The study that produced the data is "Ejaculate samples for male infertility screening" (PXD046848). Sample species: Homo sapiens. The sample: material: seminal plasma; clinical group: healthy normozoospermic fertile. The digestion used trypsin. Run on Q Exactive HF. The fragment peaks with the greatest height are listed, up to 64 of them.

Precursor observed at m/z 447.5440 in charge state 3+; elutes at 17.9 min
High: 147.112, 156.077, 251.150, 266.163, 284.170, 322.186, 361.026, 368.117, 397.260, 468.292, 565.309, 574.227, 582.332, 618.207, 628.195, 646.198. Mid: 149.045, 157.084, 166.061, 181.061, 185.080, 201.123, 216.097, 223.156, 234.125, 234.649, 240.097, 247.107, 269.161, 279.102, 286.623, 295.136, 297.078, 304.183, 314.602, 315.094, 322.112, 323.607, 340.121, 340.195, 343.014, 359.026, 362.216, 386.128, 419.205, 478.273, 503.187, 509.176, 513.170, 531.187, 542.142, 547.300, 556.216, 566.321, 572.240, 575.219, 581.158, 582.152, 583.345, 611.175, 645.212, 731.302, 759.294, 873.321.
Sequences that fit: unknown
Measured neutral mass: 1339.610 Da